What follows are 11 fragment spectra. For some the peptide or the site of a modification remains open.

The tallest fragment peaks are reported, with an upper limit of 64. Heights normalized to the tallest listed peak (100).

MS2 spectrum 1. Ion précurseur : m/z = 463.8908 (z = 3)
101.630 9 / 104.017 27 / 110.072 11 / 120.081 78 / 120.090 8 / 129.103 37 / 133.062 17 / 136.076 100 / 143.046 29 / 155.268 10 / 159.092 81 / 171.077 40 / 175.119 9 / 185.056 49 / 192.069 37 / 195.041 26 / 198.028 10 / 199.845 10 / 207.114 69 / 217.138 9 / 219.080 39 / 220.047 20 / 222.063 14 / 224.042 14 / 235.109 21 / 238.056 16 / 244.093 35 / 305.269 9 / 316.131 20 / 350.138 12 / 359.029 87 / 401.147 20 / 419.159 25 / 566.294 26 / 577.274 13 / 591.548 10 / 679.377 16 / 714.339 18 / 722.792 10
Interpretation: AYDQVVHDIC[+71.0371]R - 90%
Fragment assignments:
110.072: H immonium
136.076: Y immonium
175.119: y1
207.114: a2
235.109: b2
350.138: b3
577.274: y4
714.339: y5

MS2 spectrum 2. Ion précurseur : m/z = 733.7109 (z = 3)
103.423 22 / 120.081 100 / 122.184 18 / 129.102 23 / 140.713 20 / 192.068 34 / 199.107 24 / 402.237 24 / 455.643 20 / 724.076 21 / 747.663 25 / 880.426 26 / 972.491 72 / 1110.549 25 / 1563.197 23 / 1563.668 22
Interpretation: KGSTITYEFTVPTLDGSPSAK - 60%
Fragment assignments:
120.081: F immonium
129.102: y1-H2O
199.107: internal-PT
402.237: y4
880.426: b8
972.491: y10
1110.549: b10-H2O

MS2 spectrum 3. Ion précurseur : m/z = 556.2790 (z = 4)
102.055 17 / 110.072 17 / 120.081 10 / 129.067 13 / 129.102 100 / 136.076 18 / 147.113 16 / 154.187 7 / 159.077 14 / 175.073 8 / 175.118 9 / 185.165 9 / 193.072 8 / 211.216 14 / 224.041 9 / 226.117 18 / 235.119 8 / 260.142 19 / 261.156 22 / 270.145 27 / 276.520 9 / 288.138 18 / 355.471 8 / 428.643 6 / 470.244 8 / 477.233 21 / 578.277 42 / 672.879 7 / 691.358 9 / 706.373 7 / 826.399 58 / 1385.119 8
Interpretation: KYKPHGVC[+71.0371]LM[+15.9949]TGEITSENK - 90%
Fragment assignments:
102.055: E immonium
110.072: H immonium
129.102: y1-H2O
136.076: Y immonium
147.113: y1
261.156: y2
477.233: y4
578.277: y5
691.358: y6

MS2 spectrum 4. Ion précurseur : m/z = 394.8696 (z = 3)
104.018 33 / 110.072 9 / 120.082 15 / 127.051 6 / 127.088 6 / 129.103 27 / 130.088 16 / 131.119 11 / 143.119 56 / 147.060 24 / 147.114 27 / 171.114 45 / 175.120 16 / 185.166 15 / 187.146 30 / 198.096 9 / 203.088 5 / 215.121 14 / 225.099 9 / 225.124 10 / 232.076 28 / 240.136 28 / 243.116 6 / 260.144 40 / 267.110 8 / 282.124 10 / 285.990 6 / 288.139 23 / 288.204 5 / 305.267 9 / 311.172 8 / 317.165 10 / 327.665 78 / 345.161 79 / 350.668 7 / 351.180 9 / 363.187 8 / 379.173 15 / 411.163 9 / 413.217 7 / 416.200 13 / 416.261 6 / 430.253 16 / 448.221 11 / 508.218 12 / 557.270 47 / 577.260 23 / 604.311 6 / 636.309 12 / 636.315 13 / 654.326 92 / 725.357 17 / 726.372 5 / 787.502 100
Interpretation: LC[+71.0371]GIAPGSHEK - 90%
Fragment assignments:
110.072: H immonium
129.103: y1-H2O
130.088: y1-NH3
143.119: internal-GI-CO
147.114: y1
171.114: internal-GI
225.099: internal-SH
232.076: internal-C[+71.0371]G
260.144: a2
267.110: internal-HE
282.124: internal-GSH
288.139: b2
317.165: a3
327.665: y6^2+
345.161: b3
363.187: y7^2+
379.173: internal-PGSH
411.163: internal-GSHE
413.217: y3
416.200: internal-C[+71.0371]GIA
508.218: internal-PGSHE
557.270: y5
636.309: y6-H2O
654.326: y6
725.357: y7

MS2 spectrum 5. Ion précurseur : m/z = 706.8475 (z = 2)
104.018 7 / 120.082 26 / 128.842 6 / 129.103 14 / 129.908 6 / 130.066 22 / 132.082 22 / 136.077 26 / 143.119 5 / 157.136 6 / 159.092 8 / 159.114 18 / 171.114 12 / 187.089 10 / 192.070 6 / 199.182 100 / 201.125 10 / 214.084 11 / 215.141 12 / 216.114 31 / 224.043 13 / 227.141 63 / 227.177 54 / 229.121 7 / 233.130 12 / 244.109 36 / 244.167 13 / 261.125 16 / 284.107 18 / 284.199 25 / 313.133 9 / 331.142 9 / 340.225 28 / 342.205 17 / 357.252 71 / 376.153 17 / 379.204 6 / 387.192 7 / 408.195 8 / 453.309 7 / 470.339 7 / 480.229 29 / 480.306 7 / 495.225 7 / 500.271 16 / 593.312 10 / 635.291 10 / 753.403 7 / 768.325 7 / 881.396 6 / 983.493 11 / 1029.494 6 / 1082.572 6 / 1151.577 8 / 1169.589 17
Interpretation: GWSVETINFMTK - 90%
Modified residues: none | Calculated monoisotopic mass: 1411.6806 Da | Matched intensity: 20%
Fragment assignments:
120.082: F immonium
129.103: y1-H2O
159.092: W immonium
216.114: a2
244.109: b2
313.133: b3-H2O
331.142: b3
379.204: y3
753.403: y6
983.493: y8
1082.572: y9
1151.577: y10-H2O
1169.589: y10

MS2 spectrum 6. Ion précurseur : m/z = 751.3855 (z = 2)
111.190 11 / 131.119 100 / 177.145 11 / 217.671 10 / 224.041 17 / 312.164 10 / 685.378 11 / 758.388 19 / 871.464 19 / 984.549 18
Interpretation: DTMAVLITEQPQR - 90%
Modified residues: none | Calculated monoisotopic mass: 1500.7606 Da | Matched intensity: 25%
Fragment assignments:
758.388: y6
871.464: y7
984.549: y8

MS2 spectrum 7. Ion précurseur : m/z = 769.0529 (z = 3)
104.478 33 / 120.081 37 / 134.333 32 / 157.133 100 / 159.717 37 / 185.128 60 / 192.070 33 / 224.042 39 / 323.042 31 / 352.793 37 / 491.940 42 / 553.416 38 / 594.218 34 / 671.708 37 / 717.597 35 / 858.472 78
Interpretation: ALMTNAEVIIM[+15.9949]DEPTAALTER - 50%; ALM[+15.9949]TNAEVIIMDEPTAALTER - 10%
Too few site-determining ions to place the modification firmly.
Fragment assignments, assuming the first:
157.133: a2
185.128: b2
858.472: y8

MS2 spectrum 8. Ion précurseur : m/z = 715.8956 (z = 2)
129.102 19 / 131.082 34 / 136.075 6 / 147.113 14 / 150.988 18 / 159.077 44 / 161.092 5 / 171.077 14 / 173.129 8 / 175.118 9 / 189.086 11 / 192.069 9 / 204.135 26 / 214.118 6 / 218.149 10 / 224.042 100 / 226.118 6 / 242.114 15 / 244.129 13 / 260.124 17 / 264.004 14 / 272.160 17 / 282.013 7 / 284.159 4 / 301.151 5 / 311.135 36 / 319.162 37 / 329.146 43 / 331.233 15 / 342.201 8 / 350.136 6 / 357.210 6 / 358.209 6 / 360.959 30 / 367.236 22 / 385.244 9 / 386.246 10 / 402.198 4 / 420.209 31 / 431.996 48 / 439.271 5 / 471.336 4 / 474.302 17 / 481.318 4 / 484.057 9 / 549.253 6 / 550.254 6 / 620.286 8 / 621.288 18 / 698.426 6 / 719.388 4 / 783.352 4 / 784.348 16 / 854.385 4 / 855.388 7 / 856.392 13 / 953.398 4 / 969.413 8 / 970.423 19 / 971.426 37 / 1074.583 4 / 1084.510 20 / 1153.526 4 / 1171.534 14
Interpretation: DKINQLALSETAK - 90%
Modified residues: none | Calculated monoisotopic mass: 1429.7777 Da | Matched intensity: 8%
Fragment assignments:
129.102: y1-H2O
147.113: y1
218.149: y2
226.118: b2-H2O
244.129: b2
357.210: b3
719.388: y7
1074.583: y10

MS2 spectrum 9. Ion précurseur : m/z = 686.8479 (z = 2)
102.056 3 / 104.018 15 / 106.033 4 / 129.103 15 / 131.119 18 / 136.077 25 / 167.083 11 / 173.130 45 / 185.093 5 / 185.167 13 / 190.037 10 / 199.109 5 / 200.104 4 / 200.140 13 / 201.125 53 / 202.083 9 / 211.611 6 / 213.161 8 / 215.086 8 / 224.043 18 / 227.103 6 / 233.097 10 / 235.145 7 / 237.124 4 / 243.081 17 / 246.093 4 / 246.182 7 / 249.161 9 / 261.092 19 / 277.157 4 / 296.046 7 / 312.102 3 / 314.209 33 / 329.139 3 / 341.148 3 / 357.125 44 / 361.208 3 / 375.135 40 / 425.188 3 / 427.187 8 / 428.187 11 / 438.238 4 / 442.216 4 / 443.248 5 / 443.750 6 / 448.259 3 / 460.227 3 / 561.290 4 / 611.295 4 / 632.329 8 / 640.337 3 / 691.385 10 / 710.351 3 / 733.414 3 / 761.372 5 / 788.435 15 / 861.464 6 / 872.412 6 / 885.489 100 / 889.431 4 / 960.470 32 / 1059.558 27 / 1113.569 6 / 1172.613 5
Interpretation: EMNIPPGPVYQK - 99%
Modified residues: none | Calculated monoisotopic mass: 1371.6857 Da | Matched intensity: 39%
Fragment assignments:
102.056: a1
129.103: y1-H2O
136.077: Y immonium
233.097: a2
243.081: b2-H2O
261.092: b2
357.125: b3-H2O
375.135: b3
438.238: y3
443.248: y8^2+
448.259: internal-PPGPV
691.385: y6
788.435: y7
885.489: y8

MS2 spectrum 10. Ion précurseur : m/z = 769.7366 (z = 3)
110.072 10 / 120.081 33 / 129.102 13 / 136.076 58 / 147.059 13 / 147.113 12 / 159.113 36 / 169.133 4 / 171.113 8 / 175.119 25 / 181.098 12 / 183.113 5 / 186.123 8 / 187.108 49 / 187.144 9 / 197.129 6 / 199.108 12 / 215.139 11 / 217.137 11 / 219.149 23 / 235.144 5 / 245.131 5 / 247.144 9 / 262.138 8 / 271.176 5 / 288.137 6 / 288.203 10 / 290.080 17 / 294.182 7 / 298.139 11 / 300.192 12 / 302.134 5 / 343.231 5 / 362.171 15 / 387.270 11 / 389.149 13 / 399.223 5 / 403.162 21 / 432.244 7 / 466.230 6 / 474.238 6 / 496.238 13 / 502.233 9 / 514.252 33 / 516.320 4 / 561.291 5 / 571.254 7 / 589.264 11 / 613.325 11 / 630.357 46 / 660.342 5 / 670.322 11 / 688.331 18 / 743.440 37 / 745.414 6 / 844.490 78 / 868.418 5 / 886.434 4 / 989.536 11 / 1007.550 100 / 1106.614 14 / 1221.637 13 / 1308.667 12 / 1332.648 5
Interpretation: SVIC[+71.0371]DVPTLSDVYTINEVLR - 90%
Fragment assignments:
136.076: Y immonium
159.113: a2
169.133: internal-VP-CO
171.113: internal-PT-CO
175.119: y1
181.098: internal-PT-H2O
187.108: b2
187.144: internal-TL-CO
197.129: internal-VP
199.108: internal-PT
215.139: internal-TL
271.176: y2-NH3
288.137: internal-IC[+71.0371]
288.203: y2
290.080: internal-C[+71.0371]D
300.192: b3
302.134: internal-SDV
387.270: y3
389.149: internal-C[+71.0371]DV
399.223: internal-PTLS
403.162: internal-IC[+71.0371]D
474.238: b4
502.233: internal-VIC[+71.0371]D
514.252: internal-PTLSD
571.254: b5-H2O
589.264: b5
613.325: y5-NH3
630.357: y5
660.342: a6
670.322: b6-H2O
688.331: b6
743.440: y6
844.490: y7
868.418: b8-H2O
886.434: b8
989.536: y8-H2O
1007.550: y8
1106.614: y9
1221.637: y10
1308.667: y11

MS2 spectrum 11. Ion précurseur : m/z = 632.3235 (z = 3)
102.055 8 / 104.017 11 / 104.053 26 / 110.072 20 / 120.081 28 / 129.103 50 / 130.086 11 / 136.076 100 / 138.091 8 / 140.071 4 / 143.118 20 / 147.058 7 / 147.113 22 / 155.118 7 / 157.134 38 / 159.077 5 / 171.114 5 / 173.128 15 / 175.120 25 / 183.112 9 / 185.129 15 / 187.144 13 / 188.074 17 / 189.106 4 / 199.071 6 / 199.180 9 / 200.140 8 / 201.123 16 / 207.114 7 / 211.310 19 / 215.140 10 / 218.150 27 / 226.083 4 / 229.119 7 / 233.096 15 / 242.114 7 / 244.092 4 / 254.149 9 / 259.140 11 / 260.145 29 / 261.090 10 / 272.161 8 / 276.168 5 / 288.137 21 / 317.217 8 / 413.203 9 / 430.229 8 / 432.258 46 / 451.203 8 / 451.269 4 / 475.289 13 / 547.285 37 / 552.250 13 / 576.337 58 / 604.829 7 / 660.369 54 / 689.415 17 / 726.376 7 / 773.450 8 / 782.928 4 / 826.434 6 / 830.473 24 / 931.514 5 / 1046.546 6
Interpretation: C[+71.0371]IYTPSLDTGILDGVTR - 90%
Fragment assignments:
136.076: Y immonium
147.058: a1
175.120: y1
254.149: internal-TGI-H2O
259.140: y2-NH3
260.145: a2
272.161: internal-TGI
276.168: y2
288.137: b2
413.203: internal-PSLD
432.258: y4
451.203: b3
547.285: y5
552.250: b4
660.369: y6
773.450: y7
830.473: y8
931.514: y9
1046.546: y10

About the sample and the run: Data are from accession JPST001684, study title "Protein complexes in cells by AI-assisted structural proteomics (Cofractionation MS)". The origin of the sample is Bacillus subtilis subsp. subtilis str. 168. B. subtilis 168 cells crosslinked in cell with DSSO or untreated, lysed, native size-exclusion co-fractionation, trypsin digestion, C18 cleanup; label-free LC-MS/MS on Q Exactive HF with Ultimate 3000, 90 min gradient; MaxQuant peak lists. Cleaved with trypsin.